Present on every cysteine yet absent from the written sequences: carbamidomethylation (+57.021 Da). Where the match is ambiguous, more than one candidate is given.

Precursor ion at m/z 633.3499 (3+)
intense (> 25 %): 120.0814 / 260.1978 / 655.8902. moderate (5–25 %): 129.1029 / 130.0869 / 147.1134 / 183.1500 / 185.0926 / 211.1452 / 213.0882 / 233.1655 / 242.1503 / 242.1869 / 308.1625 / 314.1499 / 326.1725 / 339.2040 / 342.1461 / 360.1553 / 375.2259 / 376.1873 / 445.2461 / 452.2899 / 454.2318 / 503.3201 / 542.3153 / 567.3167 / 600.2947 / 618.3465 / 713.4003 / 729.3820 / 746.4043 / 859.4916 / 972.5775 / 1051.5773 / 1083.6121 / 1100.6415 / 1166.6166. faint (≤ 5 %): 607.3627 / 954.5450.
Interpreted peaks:
- y1, 147.1134
- y2, 260.1978
- y3, 375.2259
- y4, 503.3201
- y5, 618.3465
- y6, 746.4043
- y7, 859.4916
- y8, 972.5775
- y9, 1100.6415
- y10++, 607.3627
- y11++, 655.8902
- y12++, 713.4003
- b2, 213.0882
- b3, 360.1553
- y1-H2O, 129.1029
- y1-NH3, 130.0869
- y2-H2O, 242.1869
- y6-NH3, 729.3820
- y9-NH3, 1083.6121
- b3-H2O, 342.1461
- a2, 185.0926
- int PL-CO, 183.1500
- int PL, 211.1452
- int LQ, 242.1503
- int IDP, 326.1725
- int PLQ, 339.2040
- int FID, 376.1873
- int PLQL, 452.2899
- int DPLQ, 454.2318
- immonium F, 120.0814
Interpretation: [Gln->pyro-Glu]-QTFIDPLQLLQDKDLK
Certainty: 0.99
Elemental formula: C87H140N20O27; Monoisotopic mass: 1897.0197 Da; Mass error: +4.3 ppm; Intensity explained: 83%; Backbone bonds with an ion: 14 of 15; From protein: Endophilin-A3 (SH3GL3, Q99963); Protein's organism: Homo sapiens; Order taken from the database: Q1-T2

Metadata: The sample originates from Homo sapiens. Protease for the digest: trypsin. Fragmentation = HCD.